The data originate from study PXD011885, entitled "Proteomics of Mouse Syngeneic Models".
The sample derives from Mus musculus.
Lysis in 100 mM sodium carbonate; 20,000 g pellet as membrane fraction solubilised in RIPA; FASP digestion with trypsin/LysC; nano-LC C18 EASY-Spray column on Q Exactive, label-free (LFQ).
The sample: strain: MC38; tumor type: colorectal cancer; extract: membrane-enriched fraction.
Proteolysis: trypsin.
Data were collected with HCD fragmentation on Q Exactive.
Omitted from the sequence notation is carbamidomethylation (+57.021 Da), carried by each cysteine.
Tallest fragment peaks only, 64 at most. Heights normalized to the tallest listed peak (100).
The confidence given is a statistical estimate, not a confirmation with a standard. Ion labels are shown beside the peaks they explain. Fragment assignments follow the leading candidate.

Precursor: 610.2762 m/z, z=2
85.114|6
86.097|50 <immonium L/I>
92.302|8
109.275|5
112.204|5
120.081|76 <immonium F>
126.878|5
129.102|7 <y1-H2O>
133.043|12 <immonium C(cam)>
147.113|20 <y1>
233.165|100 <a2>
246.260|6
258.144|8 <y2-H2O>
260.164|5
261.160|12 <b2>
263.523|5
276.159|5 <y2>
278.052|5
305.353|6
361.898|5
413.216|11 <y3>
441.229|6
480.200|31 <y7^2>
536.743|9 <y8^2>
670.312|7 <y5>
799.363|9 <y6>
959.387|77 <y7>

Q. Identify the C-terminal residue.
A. Residue: lysine (K).

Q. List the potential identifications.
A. FICEQEHEK (prob. 99%)

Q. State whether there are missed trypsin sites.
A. None present.

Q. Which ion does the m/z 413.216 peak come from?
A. The annotation at m/z 413.216 is y3, which stands for the last 3 residues (HEK), charge 1+.

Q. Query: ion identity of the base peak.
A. m/z 233.165 is due to a2, that is, the first 2 residues (FI), charge 1+, minus CO.

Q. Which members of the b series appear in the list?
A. b2.